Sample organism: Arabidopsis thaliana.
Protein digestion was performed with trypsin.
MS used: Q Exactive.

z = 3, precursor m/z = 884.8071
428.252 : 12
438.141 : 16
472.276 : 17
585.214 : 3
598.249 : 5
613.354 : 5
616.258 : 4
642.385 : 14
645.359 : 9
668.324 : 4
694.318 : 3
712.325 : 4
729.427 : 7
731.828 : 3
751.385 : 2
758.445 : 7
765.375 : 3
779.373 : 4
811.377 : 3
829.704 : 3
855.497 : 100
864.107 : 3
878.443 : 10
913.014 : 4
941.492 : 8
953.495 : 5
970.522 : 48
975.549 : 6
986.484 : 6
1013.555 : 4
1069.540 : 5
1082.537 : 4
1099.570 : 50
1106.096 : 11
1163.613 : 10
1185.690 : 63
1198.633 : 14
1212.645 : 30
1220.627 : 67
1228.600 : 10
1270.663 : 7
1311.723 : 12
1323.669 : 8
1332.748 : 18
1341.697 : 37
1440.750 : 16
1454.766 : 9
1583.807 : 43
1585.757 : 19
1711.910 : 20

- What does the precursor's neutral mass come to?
  2651.399 Da [(m/z − 1.00728) × 3].

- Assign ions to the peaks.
  y6 645.359 | y7 758.445 | y8 855.497 | y8++ 428.252 | y9 970.522 | y10 1099.570 | y11 1212.645 | y12 1341.697 | y13 1454.766 | y14 1583.807 | y15 1711.910 | y16++ 913.014 | y20++ 1106.096 | y21++ 1163.613 | y22++ 1220.627 | b9 941.492 | b11 1198.633 | b12 1311.723 | b13 1440.750 | y9-NH3 953.495 | y10-NH3 1082.537 | y12-H2O 1323.669 | b7-NH3 712.325 | b8-NH3 811.377

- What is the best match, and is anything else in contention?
  IVNDGETVLKEIELEDPLENVGVK (0.99)
Further peaks fit a co-eluting peptide: NC(cam)YFPLFVSPGVLEK (2+, m/z 885.46): b4 585.214 | y6 642.385 | y9 975.549 | y11 1185.690